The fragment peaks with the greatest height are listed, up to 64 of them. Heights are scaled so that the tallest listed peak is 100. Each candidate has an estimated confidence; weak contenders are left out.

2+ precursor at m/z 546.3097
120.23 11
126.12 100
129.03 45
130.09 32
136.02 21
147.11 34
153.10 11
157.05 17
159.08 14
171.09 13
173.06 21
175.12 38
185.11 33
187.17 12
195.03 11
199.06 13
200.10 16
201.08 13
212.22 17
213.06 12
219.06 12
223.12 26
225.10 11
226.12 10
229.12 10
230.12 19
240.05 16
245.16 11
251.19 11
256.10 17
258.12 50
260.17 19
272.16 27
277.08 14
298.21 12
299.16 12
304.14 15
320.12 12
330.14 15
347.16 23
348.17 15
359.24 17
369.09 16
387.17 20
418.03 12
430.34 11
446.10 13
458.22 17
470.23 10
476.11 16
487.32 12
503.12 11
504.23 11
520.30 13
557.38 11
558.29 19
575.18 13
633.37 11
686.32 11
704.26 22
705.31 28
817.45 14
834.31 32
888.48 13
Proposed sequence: SK[Acetyl]EFAQVIK (95%)
Mods: acetylation on K2; Chemical formula: C50H82N12O15; Precursor mass error: +2.4 ppm; Intensity explained: 29%; Bonds covered: 7 of 8; From protein: Fumarate hydratase, mitochondrial (Fh, P97807); Protein positions: 219-227; Organism: Mus musculus; Neutral mass: 1090.605 Da
Annotation: b2 = 258.12; y1-18 = 129.03; y1 = 147.11; y7 = 834.31; y6 = 705.31; b3 = 387.17; y2 = 260.17; y5 = 558.29; a2 = 230.12; y3 = 359.24; b3-18 = 369.09; b2-18 = 240.05; y7-17 = 817.45; y4 = 487.32; y4-17 = 470.23

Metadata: The sample was obtained from Mus musculus. The mass spectrometer used for acquisition was Orbitrap Fusion Lumos. Fragment tolerance: 0.5 m/z.